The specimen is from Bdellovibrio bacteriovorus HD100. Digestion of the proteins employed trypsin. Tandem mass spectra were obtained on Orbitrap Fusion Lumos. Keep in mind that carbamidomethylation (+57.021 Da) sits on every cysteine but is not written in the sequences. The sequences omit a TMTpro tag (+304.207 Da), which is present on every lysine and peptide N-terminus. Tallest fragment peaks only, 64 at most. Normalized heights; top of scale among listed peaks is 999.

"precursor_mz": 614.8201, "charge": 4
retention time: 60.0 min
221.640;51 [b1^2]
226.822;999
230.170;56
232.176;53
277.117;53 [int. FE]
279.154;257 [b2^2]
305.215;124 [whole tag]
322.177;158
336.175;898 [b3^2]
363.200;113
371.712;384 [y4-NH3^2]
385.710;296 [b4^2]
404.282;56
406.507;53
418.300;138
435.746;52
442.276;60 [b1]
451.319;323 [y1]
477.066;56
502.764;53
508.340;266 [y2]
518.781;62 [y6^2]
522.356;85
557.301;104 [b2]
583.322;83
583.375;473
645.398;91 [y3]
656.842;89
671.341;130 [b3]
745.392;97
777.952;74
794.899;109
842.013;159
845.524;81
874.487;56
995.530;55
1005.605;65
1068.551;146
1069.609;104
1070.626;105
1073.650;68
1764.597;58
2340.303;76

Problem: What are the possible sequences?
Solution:
#1 HDNVVFEFQYNNHGK 99%

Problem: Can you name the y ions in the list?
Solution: y1, y2, y3 and y6.

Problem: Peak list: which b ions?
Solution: b1, b2, b3 and b4.

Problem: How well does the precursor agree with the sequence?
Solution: Calculation gives m/z 614.8205, hence an error of -0.7 ppm.

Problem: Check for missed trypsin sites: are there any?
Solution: No site was missed.